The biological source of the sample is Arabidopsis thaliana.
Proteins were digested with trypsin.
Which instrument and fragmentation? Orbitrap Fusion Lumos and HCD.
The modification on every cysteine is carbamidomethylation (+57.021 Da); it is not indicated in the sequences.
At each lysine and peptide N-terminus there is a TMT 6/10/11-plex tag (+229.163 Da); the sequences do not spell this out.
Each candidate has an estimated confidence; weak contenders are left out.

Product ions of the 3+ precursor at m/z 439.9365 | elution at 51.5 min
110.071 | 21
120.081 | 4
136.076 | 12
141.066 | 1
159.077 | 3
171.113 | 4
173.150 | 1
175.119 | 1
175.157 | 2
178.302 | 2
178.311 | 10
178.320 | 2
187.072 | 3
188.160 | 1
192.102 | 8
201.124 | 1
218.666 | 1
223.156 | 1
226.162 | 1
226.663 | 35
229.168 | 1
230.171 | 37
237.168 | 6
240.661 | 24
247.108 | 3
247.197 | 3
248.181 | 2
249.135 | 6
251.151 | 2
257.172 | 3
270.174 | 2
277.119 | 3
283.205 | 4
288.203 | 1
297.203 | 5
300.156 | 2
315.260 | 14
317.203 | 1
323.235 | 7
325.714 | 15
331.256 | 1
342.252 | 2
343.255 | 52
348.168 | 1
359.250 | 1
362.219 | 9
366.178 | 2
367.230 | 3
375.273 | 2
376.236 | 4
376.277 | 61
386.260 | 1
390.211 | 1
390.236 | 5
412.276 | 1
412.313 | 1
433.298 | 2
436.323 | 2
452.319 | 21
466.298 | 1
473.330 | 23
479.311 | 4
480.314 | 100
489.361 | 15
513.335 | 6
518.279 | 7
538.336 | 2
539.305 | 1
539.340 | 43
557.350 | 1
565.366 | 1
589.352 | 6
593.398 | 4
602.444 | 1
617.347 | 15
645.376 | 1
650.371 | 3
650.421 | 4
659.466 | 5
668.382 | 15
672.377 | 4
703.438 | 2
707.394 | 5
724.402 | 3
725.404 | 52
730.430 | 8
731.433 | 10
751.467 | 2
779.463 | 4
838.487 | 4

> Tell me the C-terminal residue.
Lysine, written K.

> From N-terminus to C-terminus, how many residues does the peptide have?
Peptide length = 7 residues.

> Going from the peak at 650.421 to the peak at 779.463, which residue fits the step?
Gap: 129.042 | Match: glutamate (E) | Residue mass: 129.043

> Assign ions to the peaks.
376.277 y1 +K
539.340 y2 +Y
270.174 y2^2
668.382 y3 +E
725.404 y4 +G
838.487 y5 +L
343.255 b1 +L
480.314 b2 +H
240.661 b2^2
593.398 b3 +L
297.203 b3^2
650.421 b4 +G
325.714 b4^2
779.463 b5 +E
390.236 b5^2
359.250 y1-17
650.371 y3-18
707.394 y4-18
315.260 a1
452.319 a2
751.467 a5
159.077 GE-28 internal
171.113 LG internal
187.072 GE internal
223.156 HL-28 internal
251.151 HL internal
300.156 LGE internal
110.071 immonium H
136.076 immonium Y
230.171 tag ion

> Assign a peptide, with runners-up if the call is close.
1) LHLGEYK, 0.99

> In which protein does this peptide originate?
Long chain acyl-CoA synthetase 8 (LACS8, Q9SJD4), residues 122 to 128 (other genes whose proteins hold it: 2).

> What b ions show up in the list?
b1, b2, b3, b4 and b5.

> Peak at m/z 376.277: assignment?
The ion y1 gives the peak at m/z 376.277; it corresponds to the last residue (K), charge 1+.